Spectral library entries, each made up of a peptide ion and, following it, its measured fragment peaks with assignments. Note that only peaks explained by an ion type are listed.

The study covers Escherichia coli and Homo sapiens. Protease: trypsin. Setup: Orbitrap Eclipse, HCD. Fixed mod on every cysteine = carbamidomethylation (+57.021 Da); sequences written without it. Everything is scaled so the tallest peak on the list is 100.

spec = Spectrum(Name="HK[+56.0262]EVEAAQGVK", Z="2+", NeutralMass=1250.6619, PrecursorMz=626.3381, mz_array=[101.07,110.07,129.10,130.09,147.11,303.20,322.19,431.26,433.22,451.23,503.75,573.34,617.33,679.34,702.38,750.38,801.45,821.42,930.49,1006.50,1114.61], intensity_array=[24,89,100,20,48,20,71,16,24,16,19,18,23,19,16,16,23,17,71,31,49], annotation=["imm Q","imm H","y1-H2O+","y1-NH3+","y1+","y3+","b2+","y4+","b3-H2O+","b3+","b9++","y6+","precursor-H2O++","b5+","y7+","b6+","y8+","b7+","y9+","b9+","y10+"])
Conf.: strong, 90%

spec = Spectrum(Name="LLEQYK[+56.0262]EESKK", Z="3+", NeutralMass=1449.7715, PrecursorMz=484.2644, mz_array=[129.10,136.08,147.11,199.18,227.18,491.28,539.78,603.80,612.81,620.33,669.35,804.45,967.51], intensity_array=[58,100,16,39,9,13,10,22,17,16,14,14,20], annotation=["y1-H2O+","imm Y","y1+","a2+","b2+","y4+","y8-NH3++","y9-H2O++","y9++","y5+","y10++","y6+","y7+"])
Conf.: strong, 90%

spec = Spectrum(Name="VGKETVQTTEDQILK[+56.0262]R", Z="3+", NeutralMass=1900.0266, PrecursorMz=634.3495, mz_array=[129.10,175.12,359.24,472.32,585.41,614.35,696.44,713.47,742.41,828.49,957.54,1058.58], intensity_array=[51,80,40,100,70,27,24,47,24,66,46,28], annotation=["a2+","y1+","y2+","y3+","y4+","b6+","y5-NH3+","y5+","b7+","y6+","y7+","y8+"])
Conf.: strong, 90%